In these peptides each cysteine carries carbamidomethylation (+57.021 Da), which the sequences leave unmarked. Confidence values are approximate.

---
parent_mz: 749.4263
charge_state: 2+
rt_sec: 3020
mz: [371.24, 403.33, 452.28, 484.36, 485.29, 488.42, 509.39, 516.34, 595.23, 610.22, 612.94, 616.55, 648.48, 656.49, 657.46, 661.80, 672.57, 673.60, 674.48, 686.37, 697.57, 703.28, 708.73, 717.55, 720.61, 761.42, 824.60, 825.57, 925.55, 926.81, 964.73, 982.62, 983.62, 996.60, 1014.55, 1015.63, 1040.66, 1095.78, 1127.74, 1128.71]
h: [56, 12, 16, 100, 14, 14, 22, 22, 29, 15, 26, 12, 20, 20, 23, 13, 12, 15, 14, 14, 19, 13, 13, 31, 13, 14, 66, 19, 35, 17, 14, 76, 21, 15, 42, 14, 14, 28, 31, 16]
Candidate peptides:
* AIAM[Oxidation]LGTSPGVLPVR	near certain, 99%
Modified residues: oxidation on M4
Calculated mass: 1496.8385 Da
Observed mass: 1496.838 Da
Residues the ladder does not order: A1-I2, A3-M4, P9-V11, P13-R15
Fragment ions: y3 = 371.24, y4 = 484.36, y8 = 824.60, y9 = 925.55, y10 = 982.62, y11 = 1095.78, y13++ = 657.46, b4 = 403.33, b5 = 516.34, b8 = 761.42, b11 = 1014.55, b12 = 1127.74, b7-H2O = 656.49, b11-H2O = 996.60, a5 = 488.42, y4 M+1 = 485.29, y8 M+1 = 825.57, y10 M+1 = 983.62, b11 M+1 = 1015.63, b12 M+1 = 1128.71

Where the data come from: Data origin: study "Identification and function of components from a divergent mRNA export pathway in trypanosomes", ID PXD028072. organism=Trypanosoma cruzi Dm28c. Sample conditions: strain: Dm28c; genotype: wild type. Peptides were produced with trypsin as the protease. Instrument used: LTQ Orbitrap XL ETD. Fragment tolerance: 0.5 m/z.